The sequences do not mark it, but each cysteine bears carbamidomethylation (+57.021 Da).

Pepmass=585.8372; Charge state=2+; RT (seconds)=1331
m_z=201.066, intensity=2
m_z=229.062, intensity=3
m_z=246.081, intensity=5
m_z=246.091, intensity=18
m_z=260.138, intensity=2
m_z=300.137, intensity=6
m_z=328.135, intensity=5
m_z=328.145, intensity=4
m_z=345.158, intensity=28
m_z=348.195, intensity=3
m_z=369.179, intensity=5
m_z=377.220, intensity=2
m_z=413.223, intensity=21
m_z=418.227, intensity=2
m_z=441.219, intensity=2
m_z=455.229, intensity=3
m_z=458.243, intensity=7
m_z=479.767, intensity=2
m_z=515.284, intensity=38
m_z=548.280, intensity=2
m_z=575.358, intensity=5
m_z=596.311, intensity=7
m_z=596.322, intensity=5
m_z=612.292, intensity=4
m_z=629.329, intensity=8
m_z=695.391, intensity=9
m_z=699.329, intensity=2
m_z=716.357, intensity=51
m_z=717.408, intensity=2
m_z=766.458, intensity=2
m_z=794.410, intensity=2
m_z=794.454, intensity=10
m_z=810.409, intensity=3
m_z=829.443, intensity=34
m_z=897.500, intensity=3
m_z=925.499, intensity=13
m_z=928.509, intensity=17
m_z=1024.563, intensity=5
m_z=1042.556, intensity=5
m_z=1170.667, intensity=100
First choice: AVRPGDVVMVK, fairly high
Molecular formula: C51H91N15O14S
Calculated mass: 1169.6591 Da
Matched intensity: 35%
Bond coverage: 5 of 10
Source protein: UDP-N-acetylmuramoyl-tripeptide--D-alanyl-D-alanine ligase (murF, Q57C74)
Residues: 446-456
Organism: Brucella abortus
Order taken from the database: A1-D6
Fragment assignments: 348.20 (b7++); 377.22 (y3); 575.36 (y5); 596.31 (b6); 695.39 (b7); 766.46 (a8); 794.45 (b8); 897.50 (a9); 925.50 (b9); 1024.56 (b10); 1170.67 (prec)

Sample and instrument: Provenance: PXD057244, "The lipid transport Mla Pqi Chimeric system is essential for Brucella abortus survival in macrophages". This sample is of Brucella abortus origin. The sample: material: cell lysate; extract: Strep-tag affinity pull-down of MpcA (MagStrep XT beads). The peptides result from digestion with trypsin. Instrument for these spectra: timsTOF Pro.